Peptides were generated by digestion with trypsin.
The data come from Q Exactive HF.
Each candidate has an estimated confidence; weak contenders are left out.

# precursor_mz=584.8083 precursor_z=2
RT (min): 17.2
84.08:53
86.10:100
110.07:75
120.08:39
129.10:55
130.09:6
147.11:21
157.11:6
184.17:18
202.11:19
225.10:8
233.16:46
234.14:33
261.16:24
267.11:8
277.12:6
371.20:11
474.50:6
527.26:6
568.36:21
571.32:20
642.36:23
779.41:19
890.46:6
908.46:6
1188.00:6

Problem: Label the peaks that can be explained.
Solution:
- 147.11: y1 +K
- 234.14: y2 +S
- 371.20: y3 +H
- 571.32: y5 +SI
- 642.36: y6 +A
- 779.41: y7 +H
- 908.46: y8 +E
- 261.16: b2 +IF
- 527.26: b4 +EH
- 129.10: y1-18
- 130.09: y1-17
- 890.46: y8-18
- 233.16: a2
- 225.10: internal HS
- 267.11: internal EH
- 277.12: internal FE
- 84.08: immonium K-17
- 86.10: immonium L/I
- 110.07: immonium H
- 120.08: immonium F

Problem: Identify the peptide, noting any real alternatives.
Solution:
  IFEHASIHSK - confident, 99%

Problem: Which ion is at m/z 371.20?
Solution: Peak at m/z 371.20, assigned y3: the last 3 residues (HSK), charge 1+.

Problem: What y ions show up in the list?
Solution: y1, y2, y3, y5, y6, y7 and y8.

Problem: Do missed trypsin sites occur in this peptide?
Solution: Missed cleavages: none.

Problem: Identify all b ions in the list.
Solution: b2 and b4.